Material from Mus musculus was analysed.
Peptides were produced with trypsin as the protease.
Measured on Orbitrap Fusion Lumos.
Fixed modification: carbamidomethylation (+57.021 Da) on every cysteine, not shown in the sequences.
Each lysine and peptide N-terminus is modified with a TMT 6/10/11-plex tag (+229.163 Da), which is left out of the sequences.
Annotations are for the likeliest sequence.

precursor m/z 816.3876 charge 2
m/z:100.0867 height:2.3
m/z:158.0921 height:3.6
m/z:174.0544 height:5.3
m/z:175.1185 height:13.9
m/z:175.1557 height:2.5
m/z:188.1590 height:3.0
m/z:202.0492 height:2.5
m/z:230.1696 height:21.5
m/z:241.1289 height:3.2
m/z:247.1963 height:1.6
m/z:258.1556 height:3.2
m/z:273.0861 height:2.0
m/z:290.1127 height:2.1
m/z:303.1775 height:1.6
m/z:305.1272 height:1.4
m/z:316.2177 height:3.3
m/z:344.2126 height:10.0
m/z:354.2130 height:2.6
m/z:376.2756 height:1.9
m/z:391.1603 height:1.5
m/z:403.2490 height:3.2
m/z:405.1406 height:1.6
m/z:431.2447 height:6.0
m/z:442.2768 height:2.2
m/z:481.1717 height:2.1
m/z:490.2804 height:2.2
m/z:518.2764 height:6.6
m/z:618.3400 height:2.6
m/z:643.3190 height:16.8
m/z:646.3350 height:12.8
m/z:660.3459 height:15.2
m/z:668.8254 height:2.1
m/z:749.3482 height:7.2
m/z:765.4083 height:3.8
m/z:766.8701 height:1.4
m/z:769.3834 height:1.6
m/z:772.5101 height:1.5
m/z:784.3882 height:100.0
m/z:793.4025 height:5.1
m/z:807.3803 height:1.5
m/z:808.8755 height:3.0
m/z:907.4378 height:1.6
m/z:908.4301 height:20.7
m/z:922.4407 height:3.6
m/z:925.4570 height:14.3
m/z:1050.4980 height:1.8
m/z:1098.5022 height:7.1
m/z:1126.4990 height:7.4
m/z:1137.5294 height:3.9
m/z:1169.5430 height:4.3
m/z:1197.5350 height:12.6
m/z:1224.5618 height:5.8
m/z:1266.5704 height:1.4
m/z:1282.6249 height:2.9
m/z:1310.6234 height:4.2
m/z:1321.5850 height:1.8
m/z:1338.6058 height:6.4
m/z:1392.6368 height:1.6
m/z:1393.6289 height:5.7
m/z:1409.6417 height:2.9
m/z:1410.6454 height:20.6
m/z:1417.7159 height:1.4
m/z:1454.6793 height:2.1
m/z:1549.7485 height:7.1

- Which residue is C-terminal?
  Arginine, R.

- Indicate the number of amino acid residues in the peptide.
  Residues: 11.

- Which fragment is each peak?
  y1 = 175.1185, b1 = 344.2126, b2 = 431.2447, b3 = 518.2764, b4 = 646.3350, b5 = 793.4025, b6 = 908.4301, b7 = 1126.4990, b8 = 1197.5350, b9 = 1310.6234, y1-NH3 = 158.0921, y2-CH4SO = 258.1556, y2-NH3 = 305.1272, y4-CH4SO = 442.2768, y5-CH4SO = 660.3459, y7-CH4SO = 922.4407, y8-CH4SO = 1050.4980, y9-CH4SO = 1137.5294, y10-CH4SO = 1224.5618, a1 = 316.2177, a2 = 403.2490, a3 = 490.2804, a4 = 618.3400, a5 = 765.4083, a7 = 1098.5022, a8 = 1169.5430, a9 = 1282.6249, p-CH4SO^2+ = 784.3882, p-H2O^2+ = 807.3803, internal QFD = 391.1603, internal DW[Dioxidation]A = 405.1406, internal FDW[Dioxidation] = 481.1717, intact tag = 230.1696

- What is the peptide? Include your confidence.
  NSSQFDW[Dioxidation]ALM[Oxidation]R
Conf.: good